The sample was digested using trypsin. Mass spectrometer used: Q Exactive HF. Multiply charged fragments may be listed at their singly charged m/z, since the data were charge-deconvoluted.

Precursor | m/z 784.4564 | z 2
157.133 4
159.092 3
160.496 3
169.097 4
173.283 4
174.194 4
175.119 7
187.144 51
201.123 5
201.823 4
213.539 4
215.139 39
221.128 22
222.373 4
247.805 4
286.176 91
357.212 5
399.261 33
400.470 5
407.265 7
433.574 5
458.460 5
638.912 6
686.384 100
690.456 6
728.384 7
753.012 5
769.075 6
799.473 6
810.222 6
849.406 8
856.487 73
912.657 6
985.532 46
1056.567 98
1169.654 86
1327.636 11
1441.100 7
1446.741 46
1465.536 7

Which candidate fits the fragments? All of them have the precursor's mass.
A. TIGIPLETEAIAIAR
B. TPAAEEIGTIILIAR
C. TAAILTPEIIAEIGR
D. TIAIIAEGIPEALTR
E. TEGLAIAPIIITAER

Select D (TIAIIAEGIPEALTR). The counts of b and y ions that match are 2 for A, 1 for B, 2 for C, 10 for D and 1 for E.

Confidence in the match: 0.99
Matched peaks: 175.119 (y1) | 686.384 (y6) | 799.473 (y7) | 856.487 (y8) | 985.532 (y9) | 1056.567 (y10) | 1169.654 (y11) | 215.139 (b2) | 286.176 (b3) | 399.261 (b4) | 187.144 (a2)